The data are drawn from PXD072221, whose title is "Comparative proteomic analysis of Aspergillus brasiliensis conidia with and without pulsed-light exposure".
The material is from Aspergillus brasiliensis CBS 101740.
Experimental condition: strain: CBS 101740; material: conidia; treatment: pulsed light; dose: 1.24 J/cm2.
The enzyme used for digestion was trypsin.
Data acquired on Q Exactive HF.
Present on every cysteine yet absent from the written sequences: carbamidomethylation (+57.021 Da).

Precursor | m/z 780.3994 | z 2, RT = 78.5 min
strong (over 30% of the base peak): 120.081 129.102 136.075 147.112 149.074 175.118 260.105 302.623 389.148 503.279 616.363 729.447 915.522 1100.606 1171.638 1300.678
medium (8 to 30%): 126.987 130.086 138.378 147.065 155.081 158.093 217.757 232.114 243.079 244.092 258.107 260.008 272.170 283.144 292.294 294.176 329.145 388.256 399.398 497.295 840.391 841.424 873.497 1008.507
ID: MQEAGQWLLDQLK (99%)
PTMs: none
Elemental formula: C69H110N18O21S
Error: +1.8 ppm
Intensity explained: 53%
Backbone bonds with an ion: 9 of 12
Source protein: Stress response protein ish1 (ASPBRDRAFT_125142, A0A1L9UJN0)
Order taken from the database: M1-Q2, G5-Q6, Q11-L12
Annotated peaks:
m/z 129.102: y1-18
m/z 130.086: y1-17
m/z 147.112: y1
m/z 232.114: a2
m/z 243.079: b2-17
m/z 244.092: int DQ
m/z 258.107: int QE
m/z 260.105: b2
m/z 329.145: int QEA
m/z 388.256: y3
m/z 389.148: b3
m/z 503.279: y4
m/z 616.363: y5
m/z 729.447: y6
m/z 915.522: y7
m/z 1100.606: y9
m/z 1171.638: y10
m/z 1300.678: y11